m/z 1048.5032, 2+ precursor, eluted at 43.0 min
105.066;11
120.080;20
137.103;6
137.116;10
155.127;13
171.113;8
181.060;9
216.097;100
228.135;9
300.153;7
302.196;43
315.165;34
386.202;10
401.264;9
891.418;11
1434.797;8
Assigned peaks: 155.127 y1; 302.196 y2; 401.264 y3; 891.418 y15²⁺; 216.097 b2; 315.165 b3; 386.202 b4; 137.116 y1-H2O; 171.113 int VA; 228.135 int QV; 300.153 int VAE; 120.080 imm. F
Best match: SQVAELNDDDK[Label:13C(6)15N(2)]DDEIVFK[Label:13C(6)15N(2)]
How sure: probable, 90%
Modified residues: a heavy SILAC label on K11 and a heavy SILAC label on K18
Elemental formula: C76[13C]12H138N18[15N]4O36
Intensity explained: 89%
Bonds covered: 6 of 17
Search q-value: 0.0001
Residues the ladder does not order: S1-Q2, E5-I15

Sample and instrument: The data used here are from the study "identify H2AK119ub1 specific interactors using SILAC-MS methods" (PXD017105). The sample was sourced from Homo sapiens. The sample: strain: HEK293T; material: nuclear extract pull-down; extract: mononucleosome pull-down, in-gel digest; bait: H2AK119ub1 mononucleosome and unmodified H2A mononucleosome mixed. Protease used: trypsin. Fragmentation by HCD; spectra measured on Q Exactive.